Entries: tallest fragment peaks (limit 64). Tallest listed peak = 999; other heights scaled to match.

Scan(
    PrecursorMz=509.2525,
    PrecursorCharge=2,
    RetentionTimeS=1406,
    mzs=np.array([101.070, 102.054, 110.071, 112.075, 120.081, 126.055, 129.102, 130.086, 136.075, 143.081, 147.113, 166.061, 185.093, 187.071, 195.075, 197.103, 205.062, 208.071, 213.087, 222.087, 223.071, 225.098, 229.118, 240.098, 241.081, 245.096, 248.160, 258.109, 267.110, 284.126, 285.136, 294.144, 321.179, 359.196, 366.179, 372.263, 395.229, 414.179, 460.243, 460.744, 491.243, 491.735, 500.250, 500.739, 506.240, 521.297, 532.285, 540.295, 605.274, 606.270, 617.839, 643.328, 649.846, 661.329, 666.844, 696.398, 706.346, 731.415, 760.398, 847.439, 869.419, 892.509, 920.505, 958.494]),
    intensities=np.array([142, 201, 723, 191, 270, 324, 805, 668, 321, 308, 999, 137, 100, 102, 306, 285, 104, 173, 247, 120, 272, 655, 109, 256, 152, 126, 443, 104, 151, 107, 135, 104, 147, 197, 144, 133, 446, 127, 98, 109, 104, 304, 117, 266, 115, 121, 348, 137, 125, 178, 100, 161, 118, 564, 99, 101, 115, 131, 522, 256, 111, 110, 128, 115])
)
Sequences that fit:
- [Acetyl]-QSVEHFTK (99%)
From protein: eIF5-mimic protein 2 (BZW1, Q7L1Q6)
Neutral mass: 1016.490 Da
Residues whose order the peaks leave open: none
Explained peaks:
101.070: immonium Q
102.054: immonium E
110.071: immonium H
120.081: immonium F
129.102: y1-H2O
130.086: y1-NH3
143.081: a1
147.113: y1
229.118: VE internal
240.098: b2-H2O
241.081: b2-NH3
248.160: y2
258.109: b2
267.110: EH internal
285.136: HF internal
366.179: VEH internal
395.229: y3
414.179: EHF internal
500.250: parent-H2O++
500.739: parent-NH3++
532.285: y4
605.274: b5-H2O
643.328: y5-H2O
661.329: y5
760.398: y6
847.439: y7

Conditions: The sample is from Homo sapiens. The protease here was trypsin. Spectra were acquired by HCD fragmentation.